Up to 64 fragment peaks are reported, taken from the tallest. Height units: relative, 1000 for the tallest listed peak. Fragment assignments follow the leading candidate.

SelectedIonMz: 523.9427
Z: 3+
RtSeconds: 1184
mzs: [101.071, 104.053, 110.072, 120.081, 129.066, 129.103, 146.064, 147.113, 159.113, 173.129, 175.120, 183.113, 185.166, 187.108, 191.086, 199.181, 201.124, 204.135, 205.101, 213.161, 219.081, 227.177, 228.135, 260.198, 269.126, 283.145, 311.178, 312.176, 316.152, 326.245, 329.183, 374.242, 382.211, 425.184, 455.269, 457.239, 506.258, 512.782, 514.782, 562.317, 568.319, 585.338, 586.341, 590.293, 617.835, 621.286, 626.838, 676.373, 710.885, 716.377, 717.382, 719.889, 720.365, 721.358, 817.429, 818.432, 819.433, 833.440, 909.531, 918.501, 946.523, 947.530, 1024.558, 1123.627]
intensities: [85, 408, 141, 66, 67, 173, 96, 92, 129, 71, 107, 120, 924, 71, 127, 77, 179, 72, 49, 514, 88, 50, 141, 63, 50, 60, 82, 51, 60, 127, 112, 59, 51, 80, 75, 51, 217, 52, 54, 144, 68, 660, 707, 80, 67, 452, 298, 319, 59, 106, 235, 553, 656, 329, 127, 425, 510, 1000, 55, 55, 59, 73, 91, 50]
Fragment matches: 147.113 is y(1) +K | 260.198 is y(2) +L | 909.531 is y(7) | 455.269 is y(7)²⁺ | 1024.558 is y(8) +D | 512.782 is y(8)²⁺ | 1123.627 is y(9) +V | 562.317 is y(9)²⁺ | 626.838 is y(10)²⁺ +E | 676.373 is y(11)²⁺ +V | 719.889 is y(12)²⁺ +S | 219.081 is b(2) +MS | 129.103 is y(1)-H2O | 617.835 is y(10)-H2O²⁺ | 710.885 is y(12)-H2O²⁺ | 191.086 is a(2) | 316.152 is SVE internal | 104.053 is imm(M) | 110.072 is imm(H)
Ranking:
1. MSVEVDLNREHLK | 99%
PTMs: none; Error: +5.2 ppm; Share of listed intensity explained: 24%; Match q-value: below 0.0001; Source protein: Lipoprotein, putative (DVU_1366, Q72CB7); Measured neutral mass: 1568.806 Da
Likely interfering peptide: GAVTMPNGLGK (2+), giving 129.066 is b(2) | 204.135 is y(2) | 228.135 is b(3) | 329.183 is b(4) | 374.242 is y(4) | 585.338 is y(6) | 716.377 is y(7) | 817.429 is y(8)

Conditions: Organisms in this study: Nitratidesulfovibrio vulgaris str. Hildenborough and Methanococcus maripaludis S2. Experimental condition: material: whole cells; medium: CCMA medium, anaerobic, 37 °C; time: stationary phase. Peptides were generated by digestion with trypsin. Instrument: Orbitrap Exploris 480 (fragmentation by HCD).